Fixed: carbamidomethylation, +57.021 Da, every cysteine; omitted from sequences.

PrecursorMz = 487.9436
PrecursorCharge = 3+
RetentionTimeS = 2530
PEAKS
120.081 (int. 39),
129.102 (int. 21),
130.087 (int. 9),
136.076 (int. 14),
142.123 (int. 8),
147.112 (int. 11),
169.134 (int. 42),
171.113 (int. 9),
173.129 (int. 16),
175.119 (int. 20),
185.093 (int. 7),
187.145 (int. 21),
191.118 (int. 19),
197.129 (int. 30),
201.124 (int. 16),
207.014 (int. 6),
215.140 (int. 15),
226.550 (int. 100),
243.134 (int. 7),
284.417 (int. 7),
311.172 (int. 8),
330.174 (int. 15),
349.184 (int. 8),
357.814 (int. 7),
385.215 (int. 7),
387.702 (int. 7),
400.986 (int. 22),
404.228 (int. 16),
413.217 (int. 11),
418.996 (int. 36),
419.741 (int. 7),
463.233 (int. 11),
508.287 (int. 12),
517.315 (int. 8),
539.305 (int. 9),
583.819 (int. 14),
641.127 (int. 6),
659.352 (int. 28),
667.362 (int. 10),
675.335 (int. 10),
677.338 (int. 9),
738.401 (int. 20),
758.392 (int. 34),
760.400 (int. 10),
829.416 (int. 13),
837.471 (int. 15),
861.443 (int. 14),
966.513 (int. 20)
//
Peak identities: 169.134 a2 | 197.129 b2 | 738.401 y6 | 175.119 y1 | 966.513 y8 | 837.471 y7 | 583.819 y10++ | 413.217 internal-VAQN | 667.362 y5 | 539.305 y4
Peptide: VPVSLEVAQNHLR (very high, 99%)
PTMs: none | Theoretical neutral mass: 1460.8100 Da | Explained intensity: 24% | Bonds covered: 8 of 12 | Protein match: Ras-GAP domain-containing protein (FOMPIDRAFT_149416, S8FR93) | Protein positions: 1847-1859 | Neutral mass: 1460.809 Da | Order not fixed by the main ion series: V1-P2, S4-L5, N10-L12

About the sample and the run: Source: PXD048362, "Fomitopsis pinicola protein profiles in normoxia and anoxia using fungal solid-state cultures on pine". This sample is of Fomitopsis pinicola origin. The proteins had been digested by trypsin. Run on Orbitrap Exploris 480.